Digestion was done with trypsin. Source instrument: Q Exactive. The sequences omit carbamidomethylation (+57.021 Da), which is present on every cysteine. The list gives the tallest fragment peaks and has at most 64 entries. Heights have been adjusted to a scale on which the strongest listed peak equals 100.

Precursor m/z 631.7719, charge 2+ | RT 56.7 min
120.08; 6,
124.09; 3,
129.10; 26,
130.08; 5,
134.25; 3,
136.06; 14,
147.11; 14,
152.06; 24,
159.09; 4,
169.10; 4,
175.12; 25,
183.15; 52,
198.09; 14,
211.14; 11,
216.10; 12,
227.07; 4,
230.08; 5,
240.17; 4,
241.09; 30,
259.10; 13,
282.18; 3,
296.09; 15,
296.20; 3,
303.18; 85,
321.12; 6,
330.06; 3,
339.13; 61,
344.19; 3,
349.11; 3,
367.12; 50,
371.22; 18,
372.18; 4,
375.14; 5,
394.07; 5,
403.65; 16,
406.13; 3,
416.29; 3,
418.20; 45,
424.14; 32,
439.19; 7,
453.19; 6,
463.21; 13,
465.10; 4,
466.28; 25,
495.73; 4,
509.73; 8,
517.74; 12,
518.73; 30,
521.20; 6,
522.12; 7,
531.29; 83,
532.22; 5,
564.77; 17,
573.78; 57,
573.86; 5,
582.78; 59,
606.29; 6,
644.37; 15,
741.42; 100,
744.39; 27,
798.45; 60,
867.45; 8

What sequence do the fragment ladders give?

Precursor (2+) at m/z 631.7719: neutral mass 1261.529 Da.

For the y series, read from the C-terminus and start from water plus a proton (19.018):
y1 175.12: +156.10 = R
y 303.18: +128.06 = tentatively Q, or A + G, order unknown
y 418.20: +115.02 = D
y 531.29: +113.09 = L/I
y 644.37: +113.08 = L/I
y 741.42: +97.05 = P
y 798.45: +57.03 = G
Subtract the last y ion from the whole peptide (MH+): 464.09 = an open gap

b series (read from the N-terminus; start 1.007, a proton):
b 227.07: +226.06 = an open gap
b 394.07: +167.00 = S(+79.97)
b 465.10: +71.03 = A
b 522.12: +57.02 = G

What the steps support is [226.06]S(+79.97)AGPLLD[128.06]R; they leave the rest open. Read L as L or I.

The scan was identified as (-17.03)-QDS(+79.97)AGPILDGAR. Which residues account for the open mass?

- (-17.03)-QD: calculated 226.059, observed 226.06
- GA: calculated 128.059, observed 128.06
Whole peptide: calculated 1261.534 Da, measured 1261.529.

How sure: very strong
Fragment matches: [(741.42, "y7"), (303.18, "y3"), (531.29, "y5"), (798.45, "y8"), (582.78, "p-H3PO4(2+)"), (183.15, "internal-PI-CO"), (367.12, "b4-H3PO4"), (418.20, "y4"), (424.14, "b5-H3PO4"), (175.12, "y1"), (371.22, "y7(2+)"), (644.37, "y6"), (296.09, "b3-H3PO4"), (211.14, "internal-PI"), (522.12, "b5"), (521.20, "b6-H3PO4"), (394.07, "b3"), (465.10, "b4"), (227.07, "b2")]